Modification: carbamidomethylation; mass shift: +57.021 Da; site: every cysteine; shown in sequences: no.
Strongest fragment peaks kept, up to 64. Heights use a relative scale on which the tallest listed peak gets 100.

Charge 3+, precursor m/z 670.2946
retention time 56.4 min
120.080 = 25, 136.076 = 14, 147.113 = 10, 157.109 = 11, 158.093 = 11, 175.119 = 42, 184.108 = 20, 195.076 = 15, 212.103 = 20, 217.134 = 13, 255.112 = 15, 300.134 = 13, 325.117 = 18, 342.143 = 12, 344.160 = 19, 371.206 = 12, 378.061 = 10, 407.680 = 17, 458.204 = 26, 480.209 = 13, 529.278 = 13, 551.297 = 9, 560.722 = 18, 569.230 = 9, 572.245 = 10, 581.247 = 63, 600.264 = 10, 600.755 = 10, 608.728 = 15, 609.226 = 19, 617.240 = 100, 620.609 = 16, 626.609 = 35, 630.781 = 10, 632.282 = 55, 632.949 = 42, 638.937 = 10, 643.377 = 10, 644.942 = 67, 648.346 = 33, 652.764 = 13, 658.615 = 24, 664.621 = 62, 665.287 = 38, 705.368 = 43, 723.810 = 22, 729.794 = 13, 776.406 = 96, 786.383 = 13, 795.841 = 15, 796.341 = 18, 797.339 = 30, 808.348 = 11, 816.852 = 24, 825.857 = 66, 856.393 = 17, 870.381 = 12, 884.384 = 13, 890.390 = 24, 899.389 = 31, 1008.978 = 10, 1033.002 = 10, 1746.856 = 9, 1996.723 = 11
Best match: NPFGFWSIMDAGPYVNR + a calcium ion in place of two protons (+37.947 Da) (site open), probability 90%
Neutral mass: 2007.862 Da
Assigned peaks: y7 (776.406); y14^2 (825.857); prec-NH3^3 (664.621); y16^3 (632.282); y6 (705.368); y1 (175.119); y5 (648.346); y15^2 (899.389); y13^2 (797.339); F immonium (120.080); y15-H2O^2 (890.390); y14-H2O^2 (816.852); y12^2 (723.810); b2 (212.103); a2 (184.108); b2-NH3 (195.076); Y immonium (136.076); b3-NH3 (342.143); y3-NH3 (371.206); y1-NH3 (158.093); y1-H2O (157.109); y4 (551.297)

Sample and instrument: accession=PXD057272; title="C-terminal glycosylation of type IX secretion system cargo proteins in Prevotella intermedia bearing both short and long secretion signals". Biological source: Prevotella intermedia ATCC 25611 = DSM 20706. Cleaved with trypsin. Spectra were acquired on Orbitrap Fusion Lumos.